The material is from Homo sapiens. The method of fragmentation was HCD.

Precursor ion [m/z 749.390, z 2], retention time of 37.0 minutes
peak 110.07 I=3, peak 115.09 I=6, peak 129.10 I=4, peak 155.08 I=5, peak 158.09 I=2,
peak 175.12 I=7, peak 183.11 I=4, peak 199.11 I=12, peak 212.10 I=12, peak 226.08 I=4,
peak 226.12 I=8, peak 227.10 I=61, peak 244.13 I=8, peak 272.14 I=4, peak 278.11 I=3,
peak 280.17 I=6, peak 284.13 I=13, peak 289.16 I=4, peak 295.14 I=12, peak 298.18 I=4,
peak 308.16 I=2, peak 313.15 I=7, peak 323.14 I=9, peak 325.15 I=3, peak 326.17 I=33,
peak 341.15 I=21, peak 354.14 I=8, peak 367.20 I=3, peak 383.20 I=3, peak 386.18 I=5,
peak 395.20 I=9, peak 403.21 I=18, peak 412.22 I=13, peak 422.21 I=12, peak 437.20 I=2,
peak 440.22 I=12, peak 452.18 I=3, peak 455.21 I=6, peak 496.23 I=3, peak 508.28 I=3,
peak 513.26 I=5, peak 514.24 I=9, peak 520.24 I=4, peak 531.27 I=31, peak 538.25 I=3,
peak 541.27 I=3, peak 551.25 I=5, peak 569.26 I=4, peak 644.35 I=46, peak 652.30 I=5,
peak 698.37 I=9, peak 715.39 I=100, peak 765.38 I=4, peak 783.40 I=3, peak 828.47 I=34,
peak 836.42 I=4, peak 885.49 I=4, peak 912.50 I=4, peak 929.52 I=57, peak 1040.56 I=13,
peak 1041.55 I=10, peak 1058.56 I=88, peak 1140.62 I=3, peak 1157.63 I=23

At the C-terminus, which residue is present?
Arginine [R].

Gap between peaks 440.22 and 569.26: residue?
The spacing of 129.04 matches glutamate (E), whose residue mass is 129.04.

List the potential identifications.
GGPEVETIALQNNR
Estimated confidence: almost certain
Other candidates: none close

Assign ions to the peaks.
175.12: y1 | 289.16: y2 | 403.21: y3 | 531.27: y4 | 644.35: y5 | 715.39: y6 | 828.47: y7 | 929.52: y8 | 1058.56: y9 | 1157.63: y10 | 212.10: b3 | 341.15: b4 | 440.22: b5 | 569.26: b6 | 783.40: b8 | 158.09: y1-NH3 | 272.14: y2-NH3 | 386.18: y3-NH3 | 513.26: y4-H2O | 514.24: y4-NH3 | 698.37: y6-NH3 | 912.50: y8-NH3 | 1040.56: y9-H2O | 1041.55: y9-NH3 | 1140.62: y10-NH3 | 323.14: b4-H2O | 422.21: b5-H2O | 551.25: b6-H2O | 652.30: b7-H2O | 765.38: b8-H2O | 836.42: b9-H2O | 313.15: a4 | 412.22: a5 | 541.27: a6 | 155.08: int. GP | 199.11: int. PE-CO | 227.10: int. PE | 284.13: int. GPE | 308.16: int. PEV-H2O | 326.17: int. PEV | 383.20: int. GPEV | 455.21: int. PEVE

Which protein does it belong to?
SURP and G-patch domain-containing protein 1 (SUGP1, Q8IWZ8), residues 277 to 290.

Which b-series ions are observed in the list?
b3, b4, b5, b6 and b8.

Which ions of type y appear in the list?
y1, y2, y3, y4, y5, y6, y7, y8, y9 and y10.

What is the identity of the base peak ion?
m/z 715.39, ion y6, the last 6 residues (ALQNNR), charge 1+.